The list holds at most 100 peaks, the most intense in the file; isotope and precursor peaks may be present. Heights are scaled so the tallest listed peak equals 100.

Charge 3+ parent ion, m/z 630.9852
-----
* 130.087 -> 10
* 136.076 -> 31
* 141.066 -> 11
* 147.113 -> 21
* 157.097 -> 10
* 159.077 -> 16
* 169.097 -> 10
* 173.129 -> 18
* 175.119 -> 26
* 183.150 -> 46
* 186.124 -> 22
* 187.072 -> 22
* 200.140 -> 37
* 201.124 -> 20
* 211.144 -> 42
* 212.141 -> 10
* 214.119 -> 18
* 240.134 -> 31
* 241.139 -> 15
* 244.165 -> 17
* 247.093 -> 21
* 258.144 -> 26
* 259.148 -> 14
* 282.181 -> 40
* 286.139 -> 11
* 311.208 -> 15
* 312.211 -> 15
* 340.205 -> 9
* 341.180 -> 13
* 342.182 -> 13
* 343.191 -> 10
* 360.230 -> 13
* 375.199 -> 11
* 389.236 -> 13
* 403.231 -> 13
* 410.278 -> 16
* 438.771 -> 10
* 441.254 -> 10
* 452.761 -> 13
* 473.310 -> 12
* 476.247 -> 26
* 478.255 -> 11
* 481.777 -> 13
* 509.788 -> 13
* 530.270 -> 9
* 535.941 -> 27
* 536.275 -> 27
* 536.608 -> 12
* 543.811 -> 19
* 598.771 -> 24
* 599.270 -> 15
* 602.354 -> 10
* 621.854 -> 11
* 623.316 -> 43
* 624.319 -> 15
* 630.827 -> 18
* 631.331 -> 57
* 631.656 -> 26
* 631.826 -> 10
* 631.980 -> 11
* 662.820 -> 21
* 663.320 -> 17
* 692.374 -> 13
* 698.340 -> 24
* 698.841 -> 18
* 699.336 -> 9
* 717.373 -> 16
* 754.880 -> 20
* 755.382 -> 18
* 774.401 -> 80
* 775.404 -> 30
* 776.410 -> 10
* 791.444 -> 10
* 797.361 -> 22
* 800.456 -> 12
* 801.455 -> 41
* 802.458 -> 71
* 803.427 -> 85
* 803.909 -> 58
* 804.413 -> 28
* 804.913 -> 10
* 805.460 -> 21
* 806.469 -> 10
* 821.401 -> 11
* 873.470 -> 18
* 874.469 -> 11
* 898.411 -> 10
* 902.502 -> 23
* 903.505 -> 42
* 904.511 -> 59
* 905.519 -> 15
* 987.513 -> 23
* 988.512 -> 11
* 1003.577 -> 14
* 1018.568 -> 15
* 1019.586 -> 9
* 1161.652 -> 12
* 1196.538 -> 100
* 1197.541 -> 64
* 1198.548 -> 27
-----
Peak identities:
175.119,y1+ +R
375.199,y3+ +AE
476.247,y4+ +T
623.316,y5+ +F
797.361,y6+ +C(+71.04)
898.411,y7+ +T
1196.538,y10+ +PSN
598.771,y10++
662.820,y11++ +K
698.340,y12++ +A
754.880,y13++ +L
535.941,y14+++ +P
187.072,b2+ +AD
286.139,b3+ +V
159.077,a2+
258.144,a3+
282.181,PLA internal
410.278,PLAK internal
536.275,y14+++ 13C
536.608,y14+++ 13C2
599.270,y10++ 13C
624.319,y5+ 13C
663.320,y11++ 13C
698.841,y12++ 13C
699.336,y12++ 13C2
755.382,y13++ 13C
1197.541,y10+ 13C
1198.548,y10+ 13C2
Possible identities:
1. ADVPLAKPSNTC(+71.04)FTAER, 90%
Modifications: propionamide on C12; Formula: C81H131N23O27S; Calculated monoisotopic mass: 1889.9305 Da; Mass error: +1.7 ppm; Bonds covered: 12 of 16; Protein: Uncharacterized protein (Esi_0013_0141, D8LEC3); Species: Ectocarpus siliculosus; Observed mass: 1889.934 Da; Order not shown by the fragments: A1-D2, P8-N10, A15-E16

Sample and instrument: The sample is from Ectocarpus siliculosus. Conditions of this sample: strain: Ec32; material: histones from isolated nuclei; extract: acid-extracted histones, SDS-PAGE gel band, protease digest. The peptides result from digestion with trypsin. Instrument: Q Exactive HF-X, HCD.